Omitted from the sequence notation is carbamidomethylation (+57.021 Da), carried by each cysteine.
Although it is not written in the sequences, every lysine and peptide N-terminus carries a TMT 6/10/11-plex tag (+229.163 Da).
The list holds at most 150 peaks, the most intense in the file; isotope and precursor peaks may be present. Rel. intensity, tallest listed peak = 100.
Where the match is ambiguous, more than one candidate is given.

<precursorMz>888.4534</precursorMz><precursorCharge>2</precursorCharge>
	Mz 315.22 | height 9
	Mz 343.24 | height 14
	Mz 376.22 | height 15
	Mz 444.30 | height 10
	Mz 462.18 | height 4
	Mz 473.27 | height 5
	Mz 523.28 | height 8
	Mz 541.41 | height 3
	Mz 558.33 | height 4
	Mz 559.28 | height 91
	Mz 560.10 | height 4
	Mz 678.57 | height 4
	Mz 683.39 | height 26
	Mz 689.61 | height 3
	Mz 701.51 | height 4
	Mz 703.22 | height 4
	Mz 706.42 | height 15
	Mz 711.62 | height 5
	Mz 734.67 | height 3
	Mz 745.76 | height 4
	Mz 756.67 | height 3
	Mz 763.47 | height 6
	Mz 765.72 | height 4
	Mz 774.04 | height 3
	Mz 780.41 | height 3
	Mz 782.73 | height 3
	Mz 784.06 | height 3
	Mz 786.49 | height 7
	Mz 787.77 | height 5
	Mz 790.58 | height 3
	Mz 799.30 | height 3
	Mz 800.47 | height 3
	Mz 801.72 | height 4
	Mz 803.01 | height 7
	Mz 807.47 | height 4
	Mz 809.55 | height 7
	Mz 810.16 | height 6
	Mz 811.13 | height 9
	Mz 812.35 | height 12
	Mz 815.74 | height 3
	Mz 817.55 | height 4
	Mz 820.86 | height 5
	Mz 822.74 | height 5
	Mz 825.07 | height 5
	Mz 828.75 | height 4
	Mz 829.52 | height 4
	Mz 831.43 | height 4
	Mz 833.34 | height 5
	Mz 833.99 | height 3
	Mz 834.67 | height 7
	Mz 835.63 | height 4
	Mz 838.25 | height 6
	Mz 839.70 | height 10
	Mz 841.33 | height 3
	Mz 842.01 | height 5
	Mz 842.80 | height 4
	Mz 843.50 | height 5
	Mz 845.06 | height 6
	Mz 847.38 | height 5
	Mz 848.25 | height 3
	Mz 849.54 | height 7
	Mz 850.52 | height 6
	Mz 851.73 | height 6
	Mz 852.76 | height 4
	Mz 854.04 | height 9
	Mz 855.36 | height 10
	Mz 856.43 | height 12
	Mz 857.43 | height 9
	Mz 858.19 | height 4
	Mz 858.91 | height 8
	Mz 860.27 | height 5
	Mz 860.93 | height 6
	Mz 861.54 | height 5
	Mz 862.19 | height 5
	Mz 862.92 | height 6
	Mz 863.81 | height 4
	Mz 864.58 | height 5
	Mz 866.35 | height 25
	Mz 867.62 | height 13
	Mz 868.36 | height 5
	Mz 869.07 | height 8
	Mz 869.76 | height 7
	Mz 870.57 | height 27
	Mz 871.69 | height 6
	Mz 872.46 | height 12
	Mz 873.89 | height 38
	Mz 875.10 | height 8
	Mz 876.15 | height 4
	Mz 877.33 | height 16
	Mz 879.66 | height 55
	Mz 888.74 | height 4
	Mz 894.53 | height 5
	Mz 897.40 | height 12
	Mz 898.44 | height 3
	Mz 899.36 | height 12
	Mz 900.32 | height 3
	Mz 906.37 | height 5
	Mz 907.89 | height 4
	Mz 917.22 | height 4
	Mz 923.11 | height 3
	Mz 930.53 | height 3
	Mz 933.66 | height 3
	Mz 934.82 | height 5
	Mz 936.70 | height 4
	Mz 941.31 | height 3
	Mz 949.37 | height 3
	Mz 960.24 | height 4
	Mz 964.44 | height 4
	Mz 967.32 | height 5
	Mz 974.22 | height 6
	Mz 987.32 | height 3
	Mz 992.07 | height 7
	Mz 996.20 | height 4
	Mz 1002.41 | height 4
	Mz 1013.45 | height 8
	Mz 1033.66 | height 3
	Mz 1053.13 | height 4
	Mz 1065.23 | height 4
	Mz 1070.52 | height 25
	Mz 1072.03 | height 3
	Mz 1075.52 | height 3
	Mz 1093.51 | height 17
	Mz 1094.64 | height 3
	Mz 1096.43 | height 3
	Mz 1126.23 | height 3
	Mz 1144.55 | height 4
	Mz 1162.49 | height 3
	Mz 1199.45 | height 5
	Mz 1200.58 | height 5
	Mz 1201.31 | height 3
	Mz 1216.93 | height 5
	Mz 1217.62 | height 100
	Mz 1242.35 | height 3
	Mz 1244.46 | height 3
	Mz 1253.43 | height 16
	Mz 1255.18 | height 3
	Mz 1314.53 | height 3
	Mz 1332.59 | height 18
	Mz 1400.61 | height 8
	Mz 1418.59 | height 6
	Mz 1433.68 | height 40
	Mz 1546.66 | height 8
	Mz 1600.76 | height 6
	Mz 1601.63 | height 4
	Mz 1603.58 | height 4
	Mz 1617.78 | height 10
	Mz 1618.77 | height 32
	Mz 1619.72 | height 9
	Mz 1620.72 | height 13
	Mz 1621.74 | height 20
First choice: ITDFGNSECFK (99%)
Formula: C73[13C]8H124N16[15N]2O24S | Precursor mass error: -2.4 ppm | Share of listed intensity explained: 42% | Bonds covered: 10 of 10 | Protein: Serine/threonine-protein kinase HAL4/SAT4 (SAT4, P25333) | Protein positions: 465-475 | Organism: Saccharomyces cerevisiae | Precursor neutral mass: 1774.892 Da
Fragment annotation:
m/z 376.22: y1
m/z 523.28: y2
m/z 683.39: y3
m/z 812.35: y4
m/z 899.36: y5
m/z 1013.45: y6
m/z 1070.52: y7
m/z 1217.62: y8
m/z 1332.59: y9
m/z 1433.68: y10
m/z 343.24: b1
m/z 444.30: b2
m/z 559.28: b3
m/z 706.42: b4
m/z 763.47: b5
m/z 877.33: b6
m/z 964.44: b7
m/z 1093.51: b8
m/z 1253.43: b9
m/z 1400.61: b10
m/z 1075.52: b8-H2O
m/z 315.22: a1
m/z 879.66: precursor-H2O++
m/z 560.10: b3 M+1
m/z 900.32: y5 M+1
m/z 1094.64: b8 M+1

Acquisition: Organism(s): Saccharomyces cerevisiae. Yeast proteome changes during the heat shock response were quantified with TMT 2-plex labelling to assess the precision of peptide-level quantitation using multinotch MS3. Each labelled mix combines two conditions, was fractionated by basic-pH reversed-phase chromatography, and was analysed as a series of fractions; three such experiments were run. The sample: run type: fraction series; method: TMT 2-plex, multinotch SPS-MS3, Orbitrap Fusion; fraction: super-fraction 5. MS2 resolution: low (0.5 m/z tolerance).